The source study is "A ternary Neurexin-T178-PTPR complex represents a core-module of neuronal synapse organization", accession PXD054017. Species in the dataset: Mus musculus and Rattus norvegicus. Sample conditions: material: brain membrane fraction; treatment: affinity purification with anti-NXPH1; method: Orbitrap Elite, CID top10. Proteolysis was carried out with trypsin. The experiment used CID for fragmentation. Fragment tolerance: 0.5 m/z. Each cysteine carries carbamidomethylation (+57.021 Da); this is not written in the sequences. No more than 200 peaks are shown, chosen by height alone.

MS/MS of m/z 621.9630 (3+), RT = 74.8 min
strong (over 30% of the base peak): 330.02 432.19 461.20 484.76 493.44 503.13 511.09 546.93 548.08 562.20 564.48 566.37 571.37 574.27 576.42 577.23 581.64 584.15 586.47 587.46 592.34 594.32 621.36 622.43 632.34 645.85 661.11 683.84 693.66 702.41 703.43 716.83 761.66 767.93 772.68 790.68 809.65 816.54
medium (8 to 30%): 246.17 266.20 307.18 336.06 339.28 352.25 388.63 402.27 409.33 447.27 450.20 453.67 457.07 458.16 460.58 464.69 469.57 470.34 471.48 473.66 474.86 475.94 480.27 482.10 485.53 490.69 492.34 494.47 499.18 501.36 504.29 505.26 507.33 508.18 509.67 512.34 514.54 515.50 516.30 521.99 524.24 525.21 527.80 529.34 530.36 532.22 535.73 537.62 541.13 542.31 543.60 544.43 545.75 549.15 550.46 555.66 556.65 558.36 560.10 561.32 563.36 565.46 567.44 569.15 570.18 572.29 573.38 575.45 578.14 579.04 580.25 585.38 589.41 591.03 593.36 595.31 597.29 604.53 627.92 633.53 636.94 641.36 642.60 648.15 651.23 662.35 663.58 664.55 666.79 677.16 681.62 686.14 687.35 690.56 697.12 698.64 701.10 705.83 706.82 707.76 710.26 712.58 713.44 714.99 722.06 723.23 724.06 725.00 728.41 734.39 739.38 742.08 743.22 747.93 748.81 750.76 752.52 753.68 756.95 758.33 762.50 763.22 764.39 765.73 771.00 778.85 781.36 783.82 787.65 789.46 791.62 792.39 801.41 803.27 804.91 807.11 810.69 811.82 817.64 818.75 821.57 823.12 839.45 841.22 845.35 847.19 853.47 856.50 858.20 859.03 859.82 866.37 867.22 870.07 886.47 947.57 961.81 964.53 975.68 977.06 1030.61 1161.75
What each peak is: -
Candidate peptides: none found